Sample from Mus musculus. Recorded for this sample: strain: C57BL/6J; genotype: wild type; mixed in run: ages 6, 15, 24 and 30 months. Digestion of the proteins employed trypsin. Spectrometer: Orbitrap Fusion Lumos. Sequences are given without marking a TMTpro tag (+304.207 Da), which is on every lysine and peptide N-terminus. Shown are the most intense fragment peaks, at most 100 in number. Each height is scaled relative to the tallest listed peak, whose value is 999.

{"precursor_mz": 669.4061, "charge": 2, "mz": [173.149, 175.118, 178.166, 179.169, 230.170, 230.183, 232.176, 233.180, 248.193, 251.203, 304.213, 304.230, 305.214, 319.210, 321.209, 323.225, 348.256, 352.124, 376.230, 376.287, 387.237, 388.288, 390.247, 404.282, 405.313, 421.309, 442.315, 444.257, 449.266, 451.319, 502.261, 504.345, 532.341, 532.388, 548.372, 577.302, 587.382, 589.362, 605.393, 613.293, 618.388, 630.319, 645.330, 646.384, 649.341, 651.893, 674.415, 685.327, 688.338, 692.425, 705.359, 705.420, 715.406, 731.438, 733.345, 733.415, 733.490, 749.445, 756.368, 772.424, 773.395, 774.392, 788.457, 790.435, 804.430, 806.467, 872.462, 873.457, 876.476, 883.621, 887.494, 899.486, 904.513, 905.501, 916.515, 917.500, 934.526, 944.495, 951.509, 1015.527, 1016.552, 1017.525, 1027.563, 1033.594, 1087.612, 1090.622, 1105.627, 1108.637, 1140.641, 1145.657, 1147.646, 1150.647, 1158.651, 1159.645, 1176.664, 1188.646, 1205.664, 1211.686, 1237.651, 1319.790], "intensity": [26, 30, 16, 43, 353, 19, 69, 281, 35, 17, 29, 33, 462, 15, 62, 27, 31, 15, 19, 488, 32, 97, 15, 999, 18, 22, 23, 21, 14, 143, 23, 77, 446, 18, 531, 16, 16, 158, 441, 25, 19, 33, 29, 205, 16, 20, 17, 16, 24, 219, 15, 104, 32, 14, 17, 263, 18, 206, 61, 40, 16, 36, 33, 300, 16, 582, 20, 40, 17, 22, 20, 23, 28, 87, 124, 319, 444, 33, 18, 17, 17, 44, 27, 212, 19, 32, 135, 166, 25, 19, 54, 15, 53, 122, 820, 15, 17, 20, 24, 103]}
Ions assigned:
tag ion: 305.214
a1: 376.287
b1: 404.282
y1: 451.319
a2: 504.345
b2: 532.341
y2: 548.372
y3-H2O: 587.382
b3: 589.362
y3: 605.393
a4: 618.388
b4: 646.384
y4-H2O: 674.415
y4: 692.425
a5: 705.420
b5-H2O: 715.406
y5-H2O: 731.438
b5: 733.415
y5: 749.445
b6-H2O: 772.424
y6-H2O: 788.457
b6: 790.435
y6: 806.467
b7: 887.494
y7-H2O: 916.515
y7-NH3: 917.500
y7: 934.526
Best hit: VQGGSGPK [99%]
Modifications: only the fixed ones
Theoretical neutral mass: 1336.7960 Da
Error: +1.2 ppm
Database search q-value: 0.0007
Neutral mass: 1336.798 Da
Cleavage: one end was not made by the enzyme
Order not fixed by the main ion series: none